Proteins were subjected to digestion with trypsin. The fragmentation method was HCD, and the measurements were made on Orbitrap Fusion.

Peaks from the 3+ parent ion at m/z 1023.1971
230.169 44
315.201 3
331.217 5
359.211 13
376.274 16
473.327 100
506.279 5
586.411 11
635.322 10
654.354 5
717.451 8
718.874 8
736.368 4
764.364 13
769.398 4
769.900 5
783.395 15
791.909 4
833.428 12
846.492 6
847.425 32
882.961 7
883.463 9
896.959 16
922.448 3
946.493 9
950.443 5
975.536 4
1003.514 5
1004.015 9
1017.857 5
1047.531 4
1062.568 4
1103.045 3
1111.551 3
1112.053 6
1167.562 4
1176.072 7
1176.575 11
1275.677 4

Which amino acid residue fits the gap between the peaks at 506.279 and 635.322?
The spacing comes out at 129.043. That corresponds to glutamate (E), residue mass 129.043.

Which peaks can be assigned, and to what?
[(376.27, "y1 +K[TMT6plex]"), (473.33, "y2 +P"), (586.41, "y3 +L"), (717.45, "y4 +M"), (846.49, "y5 +E"), (975.54, "y6 +E"), (1062.57, "y7 +S"), (1275.68, "y9 +VN"), (359.21, "b1 +[TMT6plex]-E"), (506.28, "b2 +F"), (635.32, "b3 +E"), (764.36, "b4 +E"), (950.44, "b5 +W"), (654.35, "b6^2 +K[TMT6plex]"), (718.87, "b7^2 +E"), (783.40, "b8^2 +E"), (847.43, "b9^2 +Q"), (896.96, "b10^2 +V"), (946.49, "b11^2 +V"), (1003.51, "b12^2 +N"), (1111.55, "b14^2 +SE"), (1176.07, "b15^2 +E"), (1103.05, "b14-NH3^2"), (1167.56, "b15-NH3^2"), (331.22, "a1"), (736.37, "a4"), (922.45, "a5"), (230.17, "intact tag"), (1004.02, "b12^2 M+1"), (1112.05, "b14^2 M+1"), (1176.58, "b15^2 M+1")]

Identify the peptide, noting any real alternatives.
[TMT6plex]-EFEEWK[TMT6plex]EEQVVNSEEMLPK[TMT6plex] (99%)

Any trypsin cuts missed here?
1 altogether: after K6.

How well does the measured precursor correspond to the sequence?
Theoretical m/z = 1023.2016, thus error = -4.4 ppm.

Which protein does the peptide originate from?
Uncharacterized protein, isoform M (CG8154, M9PF57), residues 731 to 749 (not unique: other genes encoding it, 1).